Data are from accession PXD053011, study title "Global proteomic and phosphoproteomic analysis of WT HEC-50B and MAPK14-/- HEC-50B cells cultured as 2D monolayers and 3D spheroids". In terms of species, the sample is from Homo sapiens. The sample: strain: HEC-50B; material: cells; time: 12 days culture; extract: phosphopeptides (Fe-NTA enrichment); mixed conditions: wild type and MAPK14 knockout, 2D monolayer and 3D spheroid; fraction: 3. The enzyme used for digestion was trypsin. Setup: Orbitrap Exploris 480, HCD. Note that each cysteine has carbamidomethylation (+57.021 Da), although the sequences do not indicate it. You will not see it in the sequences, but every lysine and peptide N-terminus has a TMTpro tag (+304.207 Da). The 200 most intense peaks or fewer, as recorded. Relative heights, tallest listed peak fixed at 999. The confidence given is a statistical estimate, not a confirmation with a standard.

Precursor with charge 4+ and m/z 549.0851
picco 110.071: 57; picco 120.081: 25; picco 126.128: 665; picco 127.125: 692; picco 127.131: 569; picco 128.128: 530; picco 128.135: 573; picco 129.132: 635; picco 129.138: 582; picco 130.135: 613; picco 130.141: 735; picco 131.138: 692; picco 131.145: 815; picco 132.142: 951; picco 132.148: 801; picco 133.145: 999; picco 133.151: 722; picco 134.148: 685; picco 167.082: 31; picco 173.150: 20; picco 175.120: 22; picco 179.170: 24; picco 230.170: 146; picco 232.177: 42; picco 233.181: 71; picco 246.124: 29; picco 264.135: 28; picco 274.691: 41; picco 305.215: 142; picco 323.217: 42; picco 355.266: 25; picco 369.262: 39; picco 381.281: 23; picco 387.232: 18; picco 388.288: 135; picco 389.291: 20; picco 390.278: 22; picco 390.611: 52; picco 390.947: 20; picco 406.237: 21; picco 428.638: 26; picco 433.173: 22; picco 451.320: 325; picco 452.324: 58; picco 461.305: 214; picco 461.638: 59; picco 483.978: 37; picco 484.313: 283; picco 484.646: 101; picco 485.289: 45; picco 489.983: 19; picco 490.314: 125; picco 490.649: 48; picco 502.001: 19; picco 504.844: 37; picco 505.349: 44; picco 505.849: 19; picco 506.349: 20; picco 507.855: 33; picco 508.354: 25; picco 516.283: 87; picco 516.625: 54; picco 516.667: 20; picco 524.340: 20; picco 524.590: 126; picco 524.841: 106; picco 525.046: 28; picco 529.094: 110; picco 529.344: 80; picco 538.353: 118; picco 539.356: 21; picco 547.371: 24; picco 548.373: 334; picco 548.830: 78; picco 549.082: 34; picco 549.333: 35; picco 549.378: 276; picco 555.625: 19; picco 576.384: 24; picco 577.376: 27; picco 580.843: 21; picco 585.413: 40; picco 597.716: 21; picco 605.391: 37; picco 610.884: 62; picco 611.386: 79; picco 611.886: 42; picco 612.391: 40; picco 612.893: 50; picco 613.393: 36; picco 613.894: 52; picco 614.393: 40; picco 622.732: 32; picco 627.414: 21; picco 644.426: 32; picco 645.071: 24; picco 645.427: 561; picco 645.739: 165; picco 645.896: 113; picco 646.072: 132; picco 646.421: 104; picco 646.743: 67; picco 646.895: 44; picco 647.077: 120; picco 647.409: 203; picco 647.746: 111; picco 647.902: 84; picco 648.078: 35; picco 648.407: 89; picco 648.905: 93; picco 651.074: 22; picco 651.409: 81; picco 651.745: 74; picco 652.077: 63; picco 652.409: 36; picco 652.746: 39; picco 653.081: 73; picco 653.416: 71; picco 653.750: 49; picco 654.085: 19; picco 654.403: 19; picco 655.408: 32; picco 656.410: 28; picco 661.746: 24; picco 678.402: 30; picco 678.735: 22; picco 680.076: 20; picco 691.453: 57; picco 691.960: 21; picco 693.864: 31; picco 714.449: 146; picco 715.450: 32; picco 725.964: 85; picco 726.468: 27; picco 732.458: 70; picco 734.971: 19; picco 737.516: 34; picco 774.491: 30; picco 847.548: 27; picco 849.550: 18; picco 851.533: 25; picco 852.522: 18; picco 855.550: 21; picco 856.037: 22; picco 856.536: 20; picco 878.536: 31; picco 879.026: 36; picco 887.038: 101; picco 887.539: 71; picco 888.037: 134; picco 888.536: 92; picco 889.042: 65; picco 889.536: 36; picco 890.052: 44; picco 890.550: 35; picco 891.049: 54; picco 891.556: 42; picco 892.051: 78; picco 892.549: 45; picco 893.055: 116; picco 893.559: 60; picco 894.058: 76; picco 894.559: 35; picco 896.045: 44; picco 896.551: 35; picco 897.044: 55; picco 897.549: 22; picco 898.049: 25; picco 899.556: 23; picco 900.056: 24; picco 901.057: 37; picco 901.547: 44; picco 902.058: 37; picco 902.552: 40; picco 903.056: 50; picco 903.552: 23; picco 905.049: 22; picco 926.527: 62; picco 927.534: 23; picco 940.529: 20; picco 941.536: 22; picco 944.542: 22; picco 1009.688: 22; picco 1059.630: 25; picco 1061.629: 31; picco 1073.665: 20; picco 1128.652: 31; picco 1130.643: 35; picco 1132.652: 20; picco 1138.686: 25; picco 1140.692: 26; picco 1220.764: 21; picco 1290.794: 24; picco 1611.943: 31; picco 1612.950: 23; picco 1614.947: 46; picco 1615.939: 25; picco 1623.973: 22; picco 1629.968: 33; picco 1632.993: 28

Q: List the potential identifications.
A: KKPDS[Phospho]PPK [99%]

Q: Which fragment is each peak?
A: reporter ion = 126.128, reporter ion = 127.125, reporter ion = 127.131, reporter ion = 128.128, reporter ion = 128.135, reporter ion = 129.132, reporter ion = 129.138, reporter ion = 130.135, reporter ion = 130.141, reporter ion = 131.138, reporter ion = 131.145, reporter ion = 132.142, reporter ion = 132.148, reporter ion = 133.145, reporter ion = 133.151, reporter ion = 134.148, y2^2 = 274.691, tag ion = 305.215, y3^2 = 323.217, b1^2 = 369.262, b2^3 = 390.611, b2^3 iso1 = 390.947, y1 = 451.320, y1 iso1 = 452.324, b4^3 = 461.305, b4^3 iso1 = 461.638, prec-H3PO4^4 = 524.590, prec-H3PO4^4 iso1 = 524.841, prec^4 = 549.082, prec^4 iso1 = 549.333, b2^2 = 585.413, y3-H2O = 627.414, y3 = 645.427, b4^2 = 691.453, b4^2 iso1 = 691.960, y4-H3PO4 = 714.449, y4-H3PO4 iso1 = 715.450, b5-H3PO4^2 = 725.964, b5-H3PO4^2 iso1 = 726.468, b1 = 737.516, b6-H3PO4^2 = 774.491, y6-H3PO4 = 926.527, y6-H3PO4 iso1 = 927.534

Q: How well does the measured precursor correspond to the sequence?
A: The m/z should be 549.0842 in theory, so the error is +1.7 ppm.

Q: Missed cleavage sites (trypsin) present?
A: 1: after K1.

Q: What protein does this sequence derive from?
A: Remodeling and spacing factor 1 (RSF1, Q96T23), residues 744 to 751.